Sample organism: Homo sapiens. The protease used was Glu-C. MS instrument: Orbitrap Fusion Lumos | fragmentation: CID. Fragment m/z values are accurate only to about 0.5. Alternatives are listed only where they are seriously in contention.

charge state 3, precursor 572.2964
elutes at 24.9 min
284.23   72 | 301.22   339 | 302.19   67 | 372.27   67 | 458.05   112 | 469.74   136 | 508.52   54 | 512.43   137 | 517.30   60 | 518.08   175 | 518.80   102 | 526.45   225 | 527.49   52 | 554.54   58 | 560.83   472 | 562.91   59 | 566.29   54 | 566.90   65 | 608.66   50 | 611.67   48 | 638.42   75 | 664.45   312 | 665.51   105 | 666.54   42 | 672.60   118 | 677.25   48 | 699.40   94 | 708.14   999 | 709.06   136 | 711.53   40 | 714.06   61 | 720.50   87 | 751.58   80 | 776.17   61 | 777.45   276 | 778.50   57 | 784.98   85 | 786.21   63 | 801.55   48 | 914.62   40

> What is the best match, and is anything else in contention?
YHAKATEHLSTLSEK
Confidence: 0.99
Close rivals: none

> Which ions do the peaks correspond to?
301.22: b2
372.27: b3
458.05: y8^2
469.74: b8^2
526.45: b9^2
560.83: b10-H2O^2
664.45: y6
665.51: y6 isotope
672.60: y12^2
708.14: y13^2
711.53: b13-H2O^2
720.50: b13^2
777.45: y7
778.50: y7 isotope
784.98: b14^2
801.55: b7
914.62: y8

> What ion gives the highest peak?
mz=708.14; ion=y13^2; description=the last 13 residues (AKATEHLSTLSEK), charge 2+

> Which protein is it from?
Apolipoprotein A-I (APOA1, P02647), residues 216 to 230.

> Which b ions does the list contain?
b2, b3, b7, b8, b9, b13 and b14.

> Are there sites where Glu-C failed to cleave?
The sequence shows 2: after E7 and E14.